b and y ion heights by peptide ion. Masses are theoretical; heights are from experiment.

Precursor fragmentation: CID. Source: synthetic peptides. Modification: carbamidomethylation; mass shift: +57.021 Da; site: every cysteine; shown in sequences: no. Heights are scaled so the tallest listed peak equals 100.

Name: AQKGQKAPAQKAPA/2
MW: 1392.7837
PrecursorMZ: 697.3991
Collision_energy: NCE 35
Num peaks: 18
505.293 34 y10^2
513.278 9 b5
568.830 35 b11^2
597.851 41 y12^2
604.349 100 b12^2
641.373 13 b6
652.875 23 b13^2
661.881 17 y13^2
682.388 20 y7
712.410 4 b7
753.425 4 y8
880.500 15 b9
881.520 5 y9
1008.559 34 b10
1009.579 5 y10
1066.600 4 y11
1136.653 16 b11
1207.691 13 b12

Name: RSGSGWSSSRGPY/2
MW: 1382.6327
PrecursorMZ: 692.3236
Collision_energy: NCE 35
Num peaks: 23
244.140 3 b2
279.134 18 y2
336.155 15 y3
388.194 3 b4
445.215 6 b5
492.257 3 y4
524.750 100 b10^2
553.260 26 b11^2
579.289 8 y5
601.787 22 b12^2
614.273 6 y12^2
631.295 18 b6
666.321 18 y6
718.327 15 b7
753.353 12 y7
805.359 17 b8
892.391 20 b9
939.432 6 y8
996.453 8 y9
1048.492 3 b10
1083.485 3 y10
1140.507 15 y11
1227.539 25 y12

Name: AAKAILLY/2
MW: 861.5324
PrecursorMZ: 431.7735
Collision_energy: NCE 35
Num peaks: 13
143.081 1 b2
182.081 49 y1
271.176 2 b3
295.165 16 y2
341.237 8 b7^2
342.214 4 b4
408.249 14 y3
455.298 20 b5
521.333 1 y4
568.382 24 b6
592.370 2 y5
681.466 100 b7
720.465 9 y6

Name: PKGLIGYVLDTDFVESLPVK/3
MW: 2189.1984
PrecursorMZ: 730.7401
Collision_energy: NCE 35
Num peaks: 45
226.155 2 b2
246.181 1 y2
343.234 45 y3
365.218 2 b7^2
386.234 3 y7^2
396.261 3 b4
414.753 4 b8^2
456.318 28 y4
459.768 6 y8^2
471.295 4 b9^2
509.345 19 b5
517.282 1 y9^2
528.808 45 b10^2
543.350 40 y5
566.366 6 b6
567.806 5 y10^2
579.332 10 b11^2
625.319 2 y11^2
636.845 83 b12^2
672.393 100 y6
681.861 8 y12^2
710.380 27 b13^2
759.914 20 b14^2
771.461 73 y7
812.927 3 y14^2
824.435 28 b15^2
828.498 34 b8
841.438 2 y15^2
867.951 35 b16^2
897.980 3 y16^2
918.529 52 y8
924.493 31 b17^2
941.582 15 b9
954.522 1 y17^2
973.019 2 b18^2
983.033 2 y18^2
1022.554 20 b19^2
1033.556 24 y9
1056.609 12 b10
1134.604 26 y10
1157.656 3 b11
1249.631 24 y11
1272.683 5 b12
1362.715 7 y12
1419.752 2 b13

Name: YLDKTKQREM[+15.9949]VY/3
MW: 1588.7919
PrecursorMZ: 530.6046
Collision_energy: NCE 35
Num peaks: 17
182.081 15 y1
277.155 12 b2
281.150 2 y2
392.182 6 b3
428.185 2 y3
439.243 4 b7^2
517.293 2 b8^2
520.277 2 b4
581.814 6 b9^2
599.816 24 y9^2
621.324 1 b5
655.332 18 b10^2
657.330 100 y10^2
704.866 62 b11^2
713.872 72 y11^2
749.419 2 b6
841.387 2 y6

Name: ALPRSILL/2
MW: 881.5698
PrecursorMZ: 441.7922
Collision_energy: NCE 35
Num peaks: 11
132.102 3 y1
185.128 20 b2
245.186 12 y2
319.703 3 b6^2
349.732 100 y6^2
376.245 20 b7^2
406.274 2 y7^2
525.314 1 b5
638.398 17 b6
698.456 71 y6
751.482 23 b7

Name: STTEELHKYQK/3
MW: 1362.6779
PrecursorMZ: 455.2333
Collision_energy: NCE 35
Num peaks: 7
189.087 9 b2
408.740 7 y6^2
473.261 4 y7^2
537.783 5 y8^2
588.306 100 y9^2
609.293 2 b10^2
638.830 5 y10^2

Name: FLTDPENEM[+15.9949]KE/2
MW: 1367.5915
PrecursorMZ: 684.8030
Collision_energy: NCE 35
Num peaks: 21
261.160 24 b2
276.155 8 y2
362.207 9 b3
423.191 8 y3
446.689 20 y7^2
477.234 36 b4
504.203 4 y8^2
552.233 8 y4
554.727 25 y9^2
574.287 3 b5
611.276 43 b10^2
666.276 85 y5
703.330 7 b6
795.319 6 y6
817.373 5 b7
892.372 100 y7
946.415 10 b8
1007.399 20 y8
1093.451 14 b9
1108.446 48 y9
1221.530 7 y10

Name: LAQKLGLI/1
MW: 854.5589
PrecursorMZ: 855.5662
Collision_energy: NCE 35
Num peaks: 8
313.187 3 b3
441.282 9 b4
543.386 8 y5
554.366 27 b5
611.388 18 b6
671.445 5 y6
724.472 100 b7
742.482 8 y7

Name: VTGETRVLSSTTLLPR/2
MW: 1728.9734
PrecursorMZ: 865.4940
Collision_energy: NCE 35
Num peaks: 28
272.172 4 y2
385.256 4 y3
472.264 1 b9^2
488.235 1 b5
498.340 3 y4
599.388 6 y5
616.828 2 b12^2
621.880 3 y11^2
644.336 9 b6
672.404 100 y12^2
700.435 9 y6
736.925 4 y13^2
743.405 7 b7
765.436 6 y14^2
778.438 2 b15^2
787.467 7 y7
815.960 3 y15^2
856.489 41 b8
874.499 15 y8
943.521 3 b9
987.583 22 y9
1030.553 1 b10
1086.652 21 y10
1131.600 2 b11
1232.648 4 b12
1345.732 8 b13
1458.816 20 b14
1555.869 2 b15

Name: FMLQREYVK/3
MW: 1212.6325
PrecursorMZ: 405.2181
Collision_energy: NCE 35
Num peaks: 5
279.116 7 b2
347.698 1 y5^2
411.727 3 y6^2
468.269 100 y7^2
533.789 31 y8^2